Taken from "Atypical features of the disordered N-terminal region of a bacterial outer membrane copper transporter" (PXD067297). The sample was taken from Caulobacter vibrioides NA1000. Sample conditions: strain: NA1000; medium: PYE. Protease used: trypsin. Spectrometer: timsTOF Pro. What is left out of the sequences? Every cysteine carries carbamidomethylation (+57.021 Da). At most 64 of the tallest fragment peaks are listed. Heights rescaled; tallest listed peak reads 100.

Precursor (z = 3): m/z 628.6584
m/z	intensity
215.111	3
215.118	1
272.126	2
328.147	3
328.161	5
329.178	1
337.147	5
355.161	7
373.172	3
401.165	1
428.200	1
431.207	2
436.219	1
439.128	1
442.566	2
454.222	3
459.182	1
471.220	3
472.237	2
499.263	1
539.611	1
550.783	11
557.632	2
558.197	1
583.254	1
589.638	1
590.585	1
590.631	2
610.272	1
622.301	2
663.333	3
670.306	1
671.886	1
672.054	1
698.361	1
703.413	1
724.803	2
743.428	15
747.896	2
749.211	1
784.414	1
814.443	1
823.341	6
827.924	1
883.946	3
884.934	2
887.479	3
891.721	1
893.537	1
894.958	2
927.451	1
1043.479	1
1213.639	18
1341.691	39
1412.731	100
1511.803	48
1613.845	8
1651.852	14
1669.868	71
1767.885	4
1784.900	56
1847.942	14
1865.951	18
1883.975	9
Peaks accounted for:
| m/z | ion |
|---|---|
| 743.428 | y6 |
| 550.783 | y9++ |
| 1213.639 | y10 |
| 1341.691 | y11 |
| 1412.731 | y12 |
| 1511.803 | y13 |
| 1669.868 | y15 |
| 1784.900 | y16 |
| 272.126 | b3 |
| 373.172 | b4 |
| 472.237 | b5 |
| 784.414 | b8 |
| 698.361 | y12-NH3++ |
| 747.896 | y13-NH3++ |
| 1651.852 | y15-H2O |
| 1767.885 | y16-NH3 |
| 883.946 | y16-H2O++ |
| 355.161 | b4-H2O |
| 454.222 | b5-H2O |
| 1883.975 | precursor |
| 471.220 | internal-INQD |
Leading candidate: VDGTVAQINQDGQLNRR
Estimated confidence: high
Alternative assignments: none
PTMs: none; Formula: C76H130N28O28; Calculated monoisotopic mass: 1882.9609 Da; Error: -4.0 ppm; Explained intensity: 78%; Bond coverage: 9 of 16; Source protein: TonB-dependent outer membrane receptor ChvT (chvT, A0A0H3CCA6); Residues: 185-201; Taxon: Caulobacter vibrioides; Termini: one end was not made by the enzyme